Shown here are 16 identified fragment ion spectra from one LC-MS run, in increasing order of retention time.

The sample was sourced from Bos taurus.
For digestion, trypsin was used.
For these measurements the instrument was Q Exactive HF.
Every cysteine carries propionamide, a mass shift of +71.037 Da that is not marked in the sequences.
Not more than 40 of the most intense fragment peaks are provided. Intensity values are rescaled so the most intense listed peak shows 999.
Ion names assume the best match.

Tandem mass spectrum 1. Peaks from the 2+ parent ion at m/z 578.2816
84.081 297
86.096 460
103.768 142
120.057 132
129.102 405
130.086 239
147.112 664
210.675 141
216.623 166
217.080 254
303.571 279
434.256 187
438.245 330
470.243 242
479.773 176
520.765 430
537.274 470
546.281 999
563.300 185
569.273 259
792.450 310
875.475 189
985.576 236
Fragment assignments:
m/z 147.112: y1
m/z 434.256: y4
m/z 563.300: y5
m/z 792.450: y7
m/z 470.243: y8^2+
m/z 520.765: y9^2+
m/z 217.080: b2
m/z 129.102: y1-H2O
m/z 130.086: y1-NH3
m/z 875.475: y8-CH4SO
m/z 438.245: y8-CH4SO^2+
m/z 546.281: parent-CH4SO^2+
m/z 569.273: parent-H2O^2+
m/z 84.081: K-NH3 immonium
m/z 86.096: L/I immonium
Sequence: DTM[Oxidation]TKESSIK
Match confidence: 99%
Formula: C46H82N12O20S | Theoretical neutral mass: 1154.5489 Da | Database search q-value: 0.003 | Source protein: Zeta-crystallin (CRYZ, O97764) | Residues: 258-267 | Observed mass: 1154.549 Da

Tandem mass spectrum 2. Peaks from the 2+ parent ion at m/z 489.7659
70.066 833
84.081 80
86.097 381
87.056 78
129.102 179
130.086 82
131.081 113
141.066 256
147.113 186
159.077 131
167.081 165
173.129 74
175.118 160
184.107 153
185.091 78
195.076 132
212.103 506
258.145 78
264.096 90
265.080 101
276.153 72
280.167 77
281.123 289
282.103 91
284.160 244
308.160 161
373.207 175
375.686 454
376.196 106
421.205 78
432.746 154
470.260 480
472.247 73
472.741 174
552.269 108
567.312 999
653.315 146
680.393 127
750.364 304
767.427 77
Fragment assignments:
m/z 147.113: y1
m/z 276.153: y2
m/z 373.207: y3
m/z 470.260: y4
m/z 567.312: y5
m/z 284.160: y5^2+
m/z 680.393: y6
m/z 767.427: y7
m/z 432.746: y8^2+
m/z 212.103: b2
m/z 129.102: y1-H2O
m/z 130.086: y1-NH3
m/z 258.145: y2-H2O
m/z 195.076: b2-NH3
m/z 281.123: b3-H2O
m/z 87.056: a1
m/z 184.107: a2
m/z 167.081: internal PS-H2O
m/z 185.091: internal PS
m/z 421.205: internal PPPE
m/z 70.066: P immonium
m/z 84.081: K-NH3 immonium
m/z 86.097: L/I immonium
Sequence: NPSLPPPEK
Match confidence: 99%
Formula: C44H71N11O14 | Theoretical neutral mass: 977.5182 Da | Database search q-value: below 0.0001 | Source protein: Dihydropyrimidine dehydrogenase [NADP(+)] (DPYD, Q28007) | Residues: 173-181 | Observed mass: 977.517 Da

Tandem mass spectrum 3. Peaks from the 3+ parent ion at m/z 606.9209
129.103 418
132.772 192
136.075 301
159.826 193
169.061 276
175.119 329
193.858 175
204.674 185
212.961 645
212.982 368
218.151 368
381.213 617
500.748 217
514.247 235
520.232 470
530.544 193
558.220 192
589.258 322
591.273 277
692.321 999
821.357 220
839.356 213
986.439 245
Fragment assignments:
m/z 175.119: y1
m/z 520.232: y4
m/z 591.273: y5
m/z 692.321: y6
m/z 839.356: y7
Sequence: GSSETQDQFM[Oxidation]TADETR
Match confidence: 90%
Formula: C71H111N21O33S | Theoretical neutral mass: 1817.7374 Da | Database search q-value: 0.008 | Source protein: CD44 antigen (CD44, A0A3Q1MDJ9) | Residues: 824-839 | Observed mass: 1817.741 Da

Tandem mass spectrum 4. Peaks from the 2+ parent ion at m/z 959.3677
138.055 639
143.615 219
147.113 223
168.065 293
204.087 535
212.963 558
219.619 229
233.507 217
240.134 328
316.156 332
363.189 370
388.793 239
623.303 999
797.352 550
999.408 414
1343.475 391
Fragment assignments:
m/z 147.113: y1
m/z 363.189: y3
m/z 623.303: y5
m/z 797.352: y6
m/z 999.408: y8
m/z 240.134: b3-H2O
Sequence: GSLDSDNDDSDCPYSEK
Match confidence: 90%
Formula: C75H112N20O37S | Theoretical neutral mass: 1916.7218 Da | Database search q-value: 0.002 | Source protein: Anion exchange protein (SLC4A4, A0ABI0P208) | Residues: 1068-1084 | Observed mass: 1916.721 Da

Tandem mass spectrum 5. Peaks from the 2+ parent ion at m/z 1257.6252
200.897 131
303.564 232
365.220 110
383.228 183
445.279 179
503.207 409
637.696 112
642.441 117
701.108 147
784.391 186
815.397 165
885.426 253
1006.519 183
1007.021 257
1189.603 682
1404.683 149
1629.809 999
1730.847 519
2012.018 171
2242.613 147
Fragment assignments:
m/z 445.279: y4
m/z 1189.603: y12
m/z 1404.683: y14
m/z 1629.809: y16
m/z 815.397: y16^2+
m/z 1730.847: y17
m/z 2012.018: y20
m/z 1006.519: y20^2+
m/z 503.207: b5
m/z 784.391: b8
m/z 885.426: b9
m/z 383.228: internal PAIT
m/z 1007.021: y20^2+ iso1
Sequence: DSTQAPAITPQSQPASTDSSVAVQK
Match confidence: 90%
Formula: C104H172N30O42 | Theoretical neutral mass: 2513.2245 Da | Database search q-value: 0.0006 | Source protein: Carnitine O-palmitoyltransferase 2, mitochondrial (CPT2, Q2KJB7) | Residues: 390-414 | Observed mass: 2513.236 Da

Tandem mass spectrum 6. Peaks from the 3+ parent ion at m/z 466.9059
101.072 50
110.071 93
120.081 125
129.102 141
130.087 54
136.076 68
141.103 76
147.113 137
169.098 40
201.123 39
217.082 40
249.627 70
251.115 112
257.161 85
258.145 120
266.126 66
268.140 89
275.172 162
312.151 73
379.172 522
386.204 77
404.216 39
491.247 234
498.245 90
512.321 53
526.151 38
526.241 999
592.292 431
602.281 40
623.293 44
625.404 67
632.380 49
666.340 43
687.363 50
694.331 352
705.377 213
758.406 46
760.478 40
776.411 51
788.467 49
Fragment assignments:
m/z 147.113: y1
m/z 275.172: y2
m/z 404.216: y3
m/z 491.247: y4
m/z 592.292: y5
m/z 705.377: y6
m/z 776.411: y7
m/z 251.115: b2
m/z 379.172: b3
m/z 526.241: b4
m/z 623.293: b5
m/z 312.151: b5^2+
m/z 694.331: b6
m/z 498.245: b9^2+
m/z 129.102: y1-H2O
m/z 130.087: y1-NH3
m/z 257.161: y2-H2O
m/z 258.145: y2-NH3
m/z 386.204: y3-H2O
m/z 687.363: y6-H2O
m/z 758.406: y7-H2O
m/z 666.340: a6
m/z 141.103: internal PA-CO
m/z 169.098: internal PA
m/z 217.082: internal SE
m/z 266.126: internal HQ
m/z 101.072: Q immonium
m/z 110.071: H immonium
m/z 120.081: F immonium
Sequence: [Acetyl]-AHQFPALTSEQK
Match confidence: 99%
Formula: C62H95N17O20 | Theoretical neutral mass: 1397.6939 Da | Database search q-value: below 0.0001 | Source protein: Fructose-bisphosphate aldolase B (ALDOB, Q3T0S5) | Residues: 2-13 | Observed mass: 1397.696 Da

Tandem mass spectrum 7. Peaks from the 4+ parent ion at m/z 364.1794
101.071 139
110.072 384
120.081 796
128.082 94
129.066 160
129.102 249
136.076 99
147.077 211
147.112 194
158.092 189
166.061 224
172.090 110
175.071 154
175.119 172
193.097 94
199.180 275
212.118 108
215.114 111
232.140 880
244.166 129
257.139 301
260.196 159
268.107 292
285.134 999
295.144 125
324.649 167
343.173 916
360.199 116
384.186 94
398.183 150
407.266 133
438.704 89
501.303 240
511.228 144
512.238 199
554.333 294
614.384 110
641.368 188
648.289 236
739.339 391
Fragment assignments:
m/z 175.119: y1
m/z 232.140: y2
m/z 360.199: y3
m/z 285.134: b2
m/z 511.228: b4
m/z 648.289: b5
m/z 324.649: b5^2+
m/z 398.183: b6^2+
m/z 512.238: b8^2+
m/z 158.092: y1-NH3
m/z 215.114: y2-NH3
m/z 343.173: y3-NH3
m/z 172.090: y3-NH3^2+
m/z 257.139: a2
m/z 739.339: internal PEHFLD
m/z 101.071: Q immonium
m/z 110.072: H immonium
m/z 120.081: F immonium
Sequence: FHPEHFLDAQGR
Match confidence: 99%
Formula: C66H92N20O18 | Theoretical neutral mass: 1452.6898 Da | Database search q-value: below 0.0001 | Observed mass: 1452.688 Da

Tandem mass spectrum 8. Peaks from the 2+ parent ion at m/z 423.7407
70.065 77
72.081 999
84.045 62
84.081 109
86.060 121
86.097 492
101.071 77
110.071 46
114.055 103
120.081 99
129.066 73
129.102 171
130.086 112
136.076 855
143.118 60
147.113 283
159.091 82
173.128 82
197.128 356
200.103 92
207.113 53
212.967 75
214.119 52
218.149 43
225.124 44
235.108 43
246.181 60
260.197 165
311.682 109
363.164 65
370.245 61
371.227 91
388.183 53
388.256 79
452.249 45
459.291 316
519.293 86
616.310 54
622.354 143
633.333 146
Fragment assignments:
m/z 147.113: y1
m/z 260.197: y2
m/z 388.256: y3
m/z 459.291: y4
m/z 622.354: y5
m/z 311.682: y5^2+
m/z 225.124: b2
m/z 388.183: b3
m/z 129.102: y1-H2O
m/z 130.086: y1-NH3
m/z 370.245: y3-H2O
m/z 371.227: y3-NH3
m/z 207.113: b2-H2O
m/z 84.045: a1
m/z 197.128: a2
m/z 200.103: internal AQ
m/z 235.108: internal YA
m/z 363.164: internal YAQ
m/z 84.081: K-NH3 immonium
m/z 86.097: L/I immonium
m/z 101.071: Q immonium
m/z 136.076: Y immonium
Sequence: [Gln->pyro-Glu]-QIYAQLK
Match confidence: 99%
Formula: C40H63N9O11 | Theoretical neutral mass: 845.4647 Da | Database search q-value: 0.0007 | Source protein: 3-hydroxyisobutyryl-CoA hydrolase, mitochondrial (HIBCH, Q2HJ73) | Residues: 67-73 | Observed mass: 845.467 Da

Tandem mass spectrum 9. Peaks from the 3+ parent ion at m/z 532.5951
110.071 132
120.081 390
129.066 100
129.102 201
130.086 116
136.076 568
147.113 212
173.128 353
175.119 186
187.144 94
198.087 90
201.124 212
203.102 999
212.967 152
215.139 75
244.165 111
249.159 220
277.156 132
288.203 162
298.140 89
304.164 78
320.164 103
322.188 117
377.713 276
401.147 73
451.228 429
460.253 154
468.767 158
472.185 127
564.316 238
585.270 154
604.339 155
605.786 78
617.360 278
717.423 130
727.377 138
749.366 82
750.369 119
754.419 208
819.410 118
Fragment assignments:
m/z 175.119: y1
m/z 304.164: y2
m/z 451.228: y3
m/z 564.316: y4
m/z 727.377: y5
m/z 605.786: y10^2+
m/z 201.124: b2
m/z 173.128: a2
m/z 120.081: F immonium
m/z 136.076: Y immonium
Sequence: TVQGPPSSDYIFER
Match confidence: 99%
Formula: C71H106N18O24 | Theoretical neutral mass: 1594.7627 Da | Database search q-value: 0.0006 | Source protein: Ornithine aminotransferase, mitochondrial (OAT, Q3ZCF5) | Residues: 33-46 | Observed mass: 1594.763 Da

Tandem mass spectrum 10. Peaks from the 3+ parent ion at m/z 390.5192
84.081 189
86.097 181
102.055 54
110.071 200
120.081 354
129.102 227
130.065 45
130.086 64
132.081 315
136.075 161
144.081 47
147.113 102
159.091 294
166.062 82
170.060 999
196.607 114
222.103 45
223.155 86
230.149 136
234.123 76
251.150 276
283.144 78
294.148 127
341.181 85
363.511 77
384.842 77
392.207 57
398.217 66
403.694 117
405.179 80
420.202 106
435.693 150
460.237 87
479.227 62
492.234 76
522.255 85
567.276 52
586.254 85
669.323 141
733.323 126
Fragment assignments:
m/z 147.113: y1
m/z 294.148: y2
m/z 586.254: y4
m/z 733.323: y5
m/z 435.693: y6^2+
m/z 492.234: y7^2+
m/z 129.102: y1-H2O
m/z 130.086: y1-NH3
m/z 230.149: y2-CH4SO
m/z 405.179: y3-H2O
m/z 522.255: y4-CH4SO
m/z 669.323: y5-CH4SO
m/z 403.694: y6-CH4SO^2+
m/z 460.237: y7-CH4SO^2+
m/z 384.842: parent-NH3^3+
m/z 398.217: internal LHF
m/z 84.081: K-NH3 immonium
m/z 86.097: L/I immonium
m/z 102.055: E immonium
m/z 110.071: H immonium
m/z 120.081: F immonium
m/z 136.075: Y immonium
m/z 159.091: W immonium
Sequence: WLHFYEM[Oxidation]K
Match confidence: 99%
Formula: C57H76N12O13S | Theoretical neutral mass: 1168.5376 Da | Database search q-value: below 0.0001 | Observed mass: 1168.536 Da

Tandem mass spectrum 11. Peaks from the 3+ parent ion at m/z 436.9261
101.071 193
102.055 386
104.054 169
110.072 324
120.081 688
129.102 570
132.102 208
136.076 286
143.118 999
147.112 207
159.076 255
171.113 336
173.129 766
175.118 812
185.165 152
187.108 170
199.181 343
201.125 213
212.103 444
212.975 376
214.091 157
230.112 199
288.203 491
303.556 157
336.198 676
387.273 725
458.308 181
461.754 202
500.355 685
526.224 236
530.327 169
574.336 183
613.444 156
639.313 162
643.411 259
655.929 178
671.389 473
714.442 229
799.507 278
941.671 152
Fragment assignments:
m/z 175.118: y1
m/z 288.203: y2
m/z 387.273: y3
m/z 500.355: y4
m/z 613.444: y5
m/z 799.507: y7
m/z 171.113: b2
m/z 143.118: a2
m/z 526.224: internal PNQGE
m/z 639.313: internal PNQGEI
m/z 101.071: Q immonium
m/z 102.055: E immonium
Sequence: AVPNQGEILVIR
Match confidence: 99%
Formula: C58H101N17O17 | Theoretical neutral mass: 1307.7561 Da | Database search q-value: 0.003 | Source protein: dynamin GTPase (DNM2, A0ABI0NJP7) | Residues: 511-522 | Observed mass: 1307.756 Da

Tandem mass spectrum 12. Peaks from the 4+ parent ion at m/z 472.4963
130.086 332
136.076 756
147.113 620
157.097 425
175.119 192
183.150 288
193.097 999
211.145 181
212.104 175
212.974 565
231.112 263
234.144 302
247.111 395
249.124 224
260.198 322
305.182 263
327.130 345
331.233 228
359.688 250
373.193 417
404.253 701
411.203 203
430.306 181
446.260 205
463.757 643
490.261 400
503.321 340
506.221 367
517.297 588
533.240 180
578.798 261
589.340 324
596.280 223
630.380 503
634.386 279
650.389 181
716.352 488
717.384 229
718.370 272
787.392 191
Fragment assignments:
m/z 147.113: y1
m/z 305.182: y3
m/z 490.261: y5
m/z 589.340: y6
m/z 717.384: y7
m/z 578.798: y11^2+
m/z 130.086: y1-NH3
Sequence: AAVDAGFVPNDLQVGQTGK
Match confidence: 90%
Formula: C82H131N23O28 | Theoretical neutral mass: 1885.9534 Da | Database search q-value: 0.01 | Source protein: Electron transfer flavoprotein subunit alpha (ETFA, F1MWR3) | Residues: 250-268 | Observed mass: 1885.956 Da

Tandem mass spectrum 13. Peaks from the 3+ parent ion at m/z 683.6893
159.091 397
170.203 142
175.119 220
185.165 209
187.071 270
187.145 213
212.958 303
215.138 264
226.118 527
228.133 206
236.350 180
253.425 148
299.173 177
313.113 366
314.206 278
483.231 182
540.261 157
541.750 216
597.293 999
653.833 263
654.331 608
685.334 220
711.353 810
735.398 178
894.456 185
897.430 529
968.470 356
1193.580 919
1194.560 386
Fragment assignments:
m/z 175.119: y1
m/z 654.331: y6
m/z 711.353: y7
m/z 897.430: y8
m/z 968.470: y9
m/z 1193.580: y11
m/z 597.293: y11^2+
m/z 653.833: y12^2+
m/z 187.071: b2
m/z 313.113: b4-H2O
m/z 187.145: internal TL-CO
m/z 215.138: internal TL
m/z 226.118: internal PQ
m/z 314.206: internal VTL
m/z 483.231: internal PQAW
m/z 159.091: W immonium
Sequence: ADGSVTLVLPQAWGPASSHR
Match confidence: 90%
Formula: C90H141N27O28 | Theoretical neutral mass: 2048.0439 Da | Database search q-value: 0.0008 | Observed mass: 2048.046 Da

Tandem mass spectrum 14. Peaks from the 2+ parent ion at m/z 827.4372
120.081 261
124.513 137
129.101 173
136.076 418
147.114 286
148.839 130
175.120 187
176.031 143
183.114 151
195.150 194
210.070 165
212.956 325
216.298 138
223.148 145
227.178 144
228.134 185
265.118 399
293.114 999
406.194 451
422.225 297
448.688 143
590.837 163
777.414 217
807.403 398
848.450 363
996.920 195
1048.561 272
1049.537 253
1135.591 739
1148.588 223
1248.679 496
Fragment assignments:
m/z 147.114: y1
m/z 422.225: y4
m/z 777.414: y7
m/z 848.450: y8
m/z 1048.561: y10
m/z 1135.591: y11
m/z 1248.679: y12
m/z 293.114: b2
m/z 406.194: b3
m/z 129.101: y1-H2O
m/z 265.118: a2
m/z 228.134: internal QV
m/z 136.076: Y immonium
Sequence: EYIISSLAQQVSSTK
Match confidence: 99%
Formula: C72H120N18O26 | Theoretical neutral mass: 1652.8621 Da | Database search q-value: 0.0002 | Source protein: Solute carrier family 17 member 3 (SLC17A3, A0AAF6DLE1) | Residues: 266-280 | Observed mass: 1652.860 Da

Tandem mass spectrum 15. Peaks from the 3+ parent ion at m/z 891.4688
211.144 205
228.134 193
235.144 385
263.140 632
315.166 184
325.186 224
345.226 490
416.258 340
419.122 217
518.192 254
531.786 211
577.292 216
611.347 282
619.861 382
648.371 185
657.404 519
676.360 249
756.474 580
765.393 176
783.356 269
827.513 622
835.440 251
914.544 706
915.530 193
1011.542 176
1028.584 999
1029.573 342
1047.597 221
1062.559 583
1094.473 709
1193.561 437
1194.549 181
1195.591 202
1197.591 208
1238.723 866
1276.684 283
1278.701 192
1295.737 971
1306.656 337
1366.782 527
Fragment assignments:
m/z 345.226: y3
m/z 416.258: y4
m/z 657.404: y6
m/z 756.474: y7
m/z 827.513: y8
m/z 914.544: y9
m/z 1028.584: y10
m/z 1238.723: y12
m/z 619.861: y12^2+
m/z 1295.737: y13
m/z 648.371: y13^2+
m/z 1366.782: y14
m/z 263.140: b2
m/z 577.292: b5
m/z 676.360: b6
m/z 1094.473: b9
m/z 1193.561: b10
m/z 1306.656: b11
m/z 1011.542: y10-NH3
m/z 611.347: y12-NH3^2+
m/z 1278.701: y13-NH3
m/z 235.144: a2
m/z 211.144: internal PL
m/z 228.134: internal QV
m/z 315.166: internal VSQ
m/z 325.186: internal PLN
m/z 419.122: internal CED
m/z 518.192: internal VCED
Sequence: VYVSQVCEDVIAGPLNSAVQLAGLR
Match confidence: 90%
Formula: C117H194N32O37S | Theoretical neutral mass: 2671.4003 Da | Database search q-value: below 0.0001 | Source protein: Armadillo repeat containing 10 (ARMC10, A0ABI0NM64) | Residues: 142-166 | Observed mass: 2671.385 Da

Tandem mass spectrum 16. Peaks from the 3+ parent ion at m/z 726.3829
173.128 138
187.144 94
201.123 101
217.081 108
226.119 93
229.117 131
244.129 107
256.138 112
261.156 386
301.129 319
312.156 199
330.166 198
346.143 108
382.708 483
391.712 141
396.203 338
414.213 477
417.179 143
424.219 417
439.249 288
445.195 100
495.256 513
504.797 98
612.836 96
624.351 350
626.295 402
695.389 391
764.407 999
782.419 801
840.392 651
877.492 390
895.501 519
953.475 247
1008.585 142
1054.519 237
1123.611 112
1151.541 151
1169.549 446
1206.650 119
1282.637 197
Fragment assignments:
m/z 261.156: y2
m/z 424.219: y3
m/z 495.256: y4
m/z 626.295: y5
m/z 840.392: y7
m/z 953.475: y8
m/z 1054.519: y9
m/z 1169.549: y10
m/z 1282.637: y11
m/z 301.129: b2
m/z 414.213: b3
m/z 256.138: b4^2+
m/z 624.351: b5
m/z 695.389: b6
m/z 782.419: b7
m/z 391.712: b7^2+
m/z 895.501: b8
m/z 1008.585: b9
m/z 504.797: b9^2+
m/z 1123.611: b10
m/z 612.836: b11^2+
m/z 244.129: y2-NH3
m/z 1151.541: y10-H2O
m/z 396.203: b3-H2O
m/z 764.407: b7-H2O
m/z 382.708: b7-H2O^2+
m/z 877.492: b8-H2O
m/z 439.249: b8-H2O^2+
m/z 1206.650: b11-H2O
m/z 173.128: internal SI-CO
m/z 201.123: internal SI
m/z 217.081: internal DT
m/z 229.117: internal LD
m/z 312.156: internal LDT-H2O
m/z 330.166: internal LDT
m/z 346.143: internal DVM
m/z 417.179: internal DVMA
m/z 445.195: internal DTLD
Sequence: HYLPLASILDTLDVMAYNK
Match confidence: 99%
Formula: C100H157N23O29S | Theoretical neutral mass: 2176.1238 Da | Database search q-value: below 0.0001 | Source protein: Beta-hexosaminidase subunit alpha (HEXA, Q0V8R6) | Residues: 179-197 | Observed mass: 2176.127 Da